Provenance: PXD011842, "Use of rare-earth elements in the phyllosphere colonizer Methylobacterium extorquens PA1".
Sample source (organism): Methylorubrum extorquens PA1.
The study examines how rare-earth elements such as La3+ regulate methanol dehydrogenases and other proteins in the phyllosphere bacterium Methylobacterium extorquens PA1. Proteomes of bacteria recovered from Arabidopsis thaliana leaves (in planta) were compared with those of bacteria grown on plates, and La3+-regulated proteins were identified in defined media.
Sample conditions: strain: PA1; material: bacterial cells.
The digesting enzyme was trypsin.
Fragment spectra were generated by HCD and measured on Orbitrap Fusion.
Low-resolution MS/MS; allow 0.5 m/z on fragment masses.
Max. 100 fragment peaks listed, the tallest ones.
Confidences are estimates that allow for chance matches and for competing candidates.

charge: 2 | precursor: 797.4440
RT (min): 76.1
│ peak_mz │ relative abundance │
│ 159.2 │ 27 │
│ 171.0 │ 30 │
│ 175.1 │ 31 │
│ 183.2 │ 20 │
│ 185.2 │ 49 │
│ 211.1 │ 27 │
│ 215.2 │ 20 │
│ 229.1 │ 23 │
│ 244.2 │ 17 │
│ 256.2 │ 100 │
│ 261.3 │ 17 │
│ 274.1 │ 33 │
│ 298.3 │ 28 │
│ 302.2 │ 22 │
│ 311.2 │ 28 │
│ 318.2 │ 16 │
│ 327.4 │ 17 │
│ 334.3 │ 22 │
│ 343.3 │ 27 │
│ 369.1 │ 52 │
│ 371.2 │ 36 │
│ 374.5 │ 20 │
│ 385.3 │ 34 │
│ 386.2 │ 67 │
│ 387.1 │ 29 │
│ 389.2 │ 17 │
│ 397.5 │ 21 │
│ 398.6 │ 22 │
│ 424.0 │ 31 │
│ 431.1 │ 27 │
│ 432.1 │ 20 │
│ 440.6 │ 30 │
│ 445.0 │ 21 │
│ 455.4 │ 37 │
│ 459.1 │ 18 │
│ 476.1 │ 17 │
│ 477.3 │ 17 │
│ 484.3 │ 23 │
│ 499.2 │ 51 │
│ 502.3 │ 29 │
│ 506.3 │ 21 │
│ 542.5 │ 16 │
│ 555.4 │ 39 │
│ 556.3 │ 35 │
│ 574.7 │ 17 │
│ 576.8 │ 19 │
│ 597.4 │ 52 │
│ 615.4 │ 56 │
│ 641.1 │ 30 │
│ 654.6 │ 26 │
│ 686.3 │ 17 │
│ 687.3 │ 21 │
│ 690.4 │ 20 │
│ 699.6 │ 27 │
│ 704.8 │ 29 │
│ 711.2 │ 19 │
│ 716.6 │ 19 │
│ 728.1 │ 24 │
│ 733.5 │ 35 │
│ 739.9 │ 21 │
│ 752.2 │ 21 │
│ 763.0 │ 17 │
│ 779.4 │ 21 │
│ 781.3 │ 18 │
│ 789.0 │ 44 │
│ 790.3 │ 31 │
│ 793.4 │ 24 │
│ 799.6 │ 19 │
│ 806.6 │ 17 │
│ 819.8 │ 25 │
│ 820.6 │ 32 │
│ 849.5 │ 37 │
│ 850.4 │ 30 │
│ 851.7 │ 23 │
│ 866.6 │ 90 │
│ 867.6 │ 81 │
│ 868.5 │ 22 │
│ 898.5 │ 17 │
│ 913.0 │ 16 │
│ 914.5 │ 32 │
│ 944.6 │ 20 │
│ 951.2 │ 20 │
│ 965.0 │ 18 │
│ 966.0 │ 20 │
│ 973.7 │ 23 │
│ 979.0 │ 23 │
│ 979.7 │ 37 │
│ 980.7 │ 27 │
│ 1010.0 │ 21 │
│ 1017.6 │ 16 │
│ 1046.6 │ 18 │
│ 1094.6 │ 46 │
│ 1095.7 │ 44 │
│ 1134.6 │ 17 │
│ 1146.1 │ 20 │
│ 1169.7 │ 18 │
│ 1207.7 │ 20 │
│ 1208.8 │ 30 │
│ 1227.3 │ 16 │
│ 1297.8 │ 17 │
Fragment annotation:
256.2 b3
866.6 y8
386.2 y3
615.4 b6
597.4 b6-H2O
499.2 y4
185.2 b2
1094.6 y10
979.7 y9
175.1 y1
1208.8 b12
980.7 y9 iso1
1207.7 y11
799.6 b8
Putative IDs:
#1 LAAMLDLAPAQLPNR | firm
Calculated mass: 1592.8708 Da; Mass error: +1.6 ppm; Explained intensity: 24%; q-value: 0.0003; Measured neutral mass: 1592.873 Da